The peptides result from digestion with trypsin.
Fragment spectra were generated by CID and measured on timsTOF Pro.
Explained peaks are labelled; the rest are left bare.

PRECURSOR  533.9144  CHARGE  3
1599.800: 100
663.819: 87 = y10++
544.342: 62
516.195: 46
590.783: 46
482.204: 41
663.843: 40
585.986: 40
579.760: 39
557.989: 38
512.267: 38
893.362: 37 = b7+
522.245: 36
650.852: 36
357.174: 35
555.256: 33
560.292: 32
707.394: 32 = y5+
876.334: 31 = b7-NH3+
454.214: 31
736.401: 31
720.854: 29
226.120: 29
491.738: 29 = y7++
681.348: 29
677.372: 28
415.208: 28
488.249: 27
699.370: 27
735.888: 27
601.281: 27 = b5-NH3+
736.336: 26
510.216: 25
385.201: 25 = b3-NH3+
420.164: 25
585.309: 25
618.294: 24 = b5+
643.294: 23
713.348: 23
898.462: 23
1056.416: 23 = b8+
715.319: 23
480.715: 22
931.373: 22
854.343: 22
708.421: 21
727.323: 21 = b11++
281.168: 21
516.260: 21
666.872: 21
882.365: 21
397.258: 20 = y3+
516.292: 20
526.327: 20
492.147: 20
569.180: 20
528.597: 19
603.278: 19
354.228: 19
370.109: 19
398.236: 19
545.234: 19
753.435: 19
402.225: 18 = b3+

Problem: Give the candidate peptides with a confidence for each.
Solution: C(cam)IKSEC(cam)DYFLHK
Confidence: confident, 99%
Not ruled out: -

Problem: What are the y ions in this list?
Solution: y3, y5, y7 and y10.

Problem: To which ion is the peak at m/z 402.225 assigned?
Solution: The peak at m/z 402.225 is assigned to b3+, which represents the first 3 residues (CIK), charge 1+.

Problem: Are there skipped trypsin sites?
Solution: Total missed: 1 (after K3).